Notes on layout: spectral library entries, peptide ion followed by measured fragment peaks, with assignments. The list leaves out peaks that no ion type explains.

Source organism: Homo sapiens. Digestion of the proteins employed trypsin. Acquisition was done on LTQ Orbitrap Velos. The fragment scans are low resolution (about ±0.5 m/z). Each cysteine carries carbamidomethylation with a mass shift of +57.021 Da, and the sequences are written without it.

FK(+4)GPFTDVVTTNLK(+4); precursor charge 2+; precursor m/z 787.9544
280.20 12 b2
580.32 18 y5
656.36 25 b12^2+
679.53 60 y6
761.46 87 y7-17
778.54 99 y7
893.46 18 y8
994.42 18 y9
1123.65 13 y10-18
1238.54 23 y11
1294.55 18 b12-17
1295.57 100 y12
1296.55 40 y12 iso1
Chance of being right: 0.99

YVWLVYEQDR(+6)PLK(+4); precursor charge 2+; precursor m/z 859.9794
361.23 7 y3
431.15 6 b3-18
449.12 24 b3
523.31 38 y4
534.23 8 a4
562.21 29 b4
633.26 8 a5
635.63 14 y10^2+
638.37 9 y5
643.23 19 b5-18
661.25 18 b5
662.23 7 b5 iso1
728.82 100 y11^2+
748.42 11 y6-18
766.38 25 y6
895.40 26 y7
896.30 10 y7 iso1
953.35 10 b7
1040.50 8 y8-18
1058.44 96 y8
1059.39 19 y8 iso1
1081.37 7 b8
1157.47 57 y9
1158.47 17 y9 iso1
1196.35 16 b9
1197.37 6 b9 iso1
1270.51 22 y10
1271.53 8 y10 iso1
1456.56 10 y11
1568.59 10 b12
Chance of being right: 0.99

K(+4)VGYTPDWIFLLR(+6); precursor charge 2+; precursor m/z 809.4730
525.25 5 a5
533.45 5 y8^2+
535.33 9 b5-18
553.33 15 b5
554.36 8 y4
667.42 8 y5
734.55 12 y12-18^2+
748.38 28 b7-17
765.32 24 b7
800.25 45 precursor-18^2+
853.51 36 y6
854.52 15 y6 iso1
1064.55 9 b9
1065.56 100 y8
1066.59 50 y8 iso1
1166.62 41 y9
1167.59 19 y9 iso1
1386.67 51 y11
1387.66 30 y11 iso1
1485.81 14 y12
1486.80 6 y12 iso1
Chance of being right: 0.99

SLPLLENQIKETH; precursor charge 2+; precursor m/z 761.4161
257.08 2 y2
386.16 2 y3
514.29 6 y4
556.38 4 y9^2+
627.38 3 y5
652.61 12 y11-18^2+
653.37 4 b6
661.46 100 y11^2+
738.48 4 y6-17
752.18 10 precursor-18^2+
869.42 7 y7
870.44 1 y7 iso1
980.47 2 y8-18
998.45 9 y8
999.47 3 y8 iso1
1008.50 3 b9
1009.49 1 b9 iso1
1111.50 6 y9
1112.52 2 y9 iso1
1265.63 5 b11
1266.71 2 b11 iso1
1321.61 3 y11
1322.65 2 y11 iso1
1366.68 10 b12
1367.67 3 b12 iso1
Chance of being right: 0.99

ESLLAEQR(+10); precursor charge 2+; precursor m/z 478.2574
185.07 5 y1
199.02 3 b2-18
217.06 2 b2
312.07 11 b3-18
313.17 22 y2
330.07 5 b3
370.15 13 y6^2+
425.15 55 b4-18 or y3-17
442.16 59 y3
469.19 100 precursor-18^2+
496.19 42 b5-18 or y4-17
513.20 97 y4
514.20 5 b5
626.26 30 y5
739.32 6 y6
754.23 3 b7-17
Chance of being right: 0.99

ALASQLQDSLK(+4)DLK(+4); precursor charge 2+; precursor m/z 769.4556
264.14 30 y2
379.21 18 y3
511.32 21 y4
584.34 23 b6
677.45 100 y12^2+
711.48 80 y6
826.44 57 y7
937.50 42 y8-17
954.47 53 y8
1027.47 27 b10
1067.55 54 y9
1274.54 96 b12
1275.53 32 b12 iso1
1282.59 21 y11
1387.60 27 b13
Chance of being right: 0.99